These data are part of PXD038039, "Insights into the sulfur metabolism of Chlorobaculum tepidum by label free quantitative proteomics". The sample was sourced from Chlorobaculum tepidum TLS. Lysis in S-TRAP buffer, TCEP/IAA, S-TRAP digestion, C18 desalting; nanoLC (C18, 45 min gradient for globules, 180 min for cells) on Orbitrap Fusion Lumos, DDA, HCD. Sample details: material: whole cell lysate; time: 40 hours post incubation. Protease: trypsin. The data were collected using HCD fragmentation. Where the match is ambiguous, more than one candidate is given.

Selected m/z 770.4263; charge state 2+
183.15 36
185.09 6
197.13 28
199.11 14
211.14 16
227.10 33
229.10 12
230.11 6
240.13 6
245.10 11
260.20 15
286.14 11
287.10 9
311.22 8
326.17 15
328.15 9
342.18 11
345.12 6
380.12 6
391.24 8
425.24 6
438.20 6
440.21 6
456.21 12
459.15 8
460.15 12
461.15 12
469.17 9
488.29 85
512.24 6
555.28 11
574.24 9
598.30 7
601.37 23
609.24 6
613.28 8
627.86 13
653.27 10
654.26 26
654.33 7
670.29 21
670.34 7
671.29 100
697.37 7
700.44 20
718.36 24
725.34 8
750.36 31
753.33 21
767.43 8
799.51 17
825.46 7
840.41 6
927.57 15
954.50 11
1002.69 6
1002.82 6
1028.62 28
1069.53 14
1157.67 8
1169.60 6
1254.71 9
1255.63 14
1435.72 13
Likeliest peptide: LGDPETQVVLPMLK
Confidence in the match: 0.99
Other candidates: none
PTMs: none; Elemental formula: C69H118N16O21S; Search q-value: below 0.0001; Organism: Chlorobaculum tepidum; Measured neutral mass: 1538.838 Da
Matched peaks: 260.20 y2, 286.14 b3, 328.15 int. PET, 342.18 int. LPM, 391.24 y3, 456.21 int. PETQ, 488.29 y4, 512.24 b5, 555.28 int. PETQV, 601.37 y5, 613.28 b6, 627.86 y11^2, 700.44 y6, 799.51 y7, 840.41 b8, 927.57 y8, 1028.62 y9, 1157.67 y10, 1254.71 y11